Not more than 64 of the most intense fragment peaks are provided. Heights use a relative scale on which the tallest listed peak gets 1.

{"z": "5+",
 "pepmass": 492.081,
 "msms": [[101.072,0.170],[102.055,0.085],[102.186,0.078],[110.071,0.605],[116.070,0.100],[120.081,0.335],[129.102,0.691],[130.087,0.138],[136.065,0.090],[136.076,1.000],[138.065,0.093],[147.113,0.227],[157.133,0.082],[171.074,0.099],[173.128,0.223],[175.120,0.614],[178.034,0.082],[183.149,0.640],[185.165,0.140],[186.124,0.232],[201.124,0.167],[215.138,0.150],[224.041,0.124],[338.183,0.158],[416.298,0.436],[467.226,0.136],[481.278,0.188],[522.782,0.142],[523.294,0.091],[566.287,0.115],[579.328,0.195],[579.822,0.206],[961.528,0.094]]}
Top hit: SDKIVNHLHIPIQSGSNTVLKR - about even, 60%
Observed mass: 2455.369 Da
Fragment annotation:
y1: 175.120
H immonium: 110.071
y3: 416.298
b10^2: 579.328
y9^2: 481.278
Q immonium: 101.072
b9^2: 522.782
y9: 961.528

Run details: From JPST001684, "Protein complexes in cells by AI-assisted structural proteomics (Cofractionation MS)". Organism(s): Bacillus subtilis subsp. subtilis str. 168. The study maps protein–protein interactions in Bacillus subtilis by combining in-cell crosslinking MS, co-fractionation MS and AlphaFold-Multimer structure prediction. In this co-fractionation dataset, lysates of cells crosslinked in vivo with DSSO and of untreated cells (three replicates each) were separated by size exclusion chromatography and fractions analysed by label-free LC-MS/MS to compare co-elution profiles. Experimental condition: strain: 168. Proteolysis was carried out with trypsin. Instrument for these spectra: Q Exactive.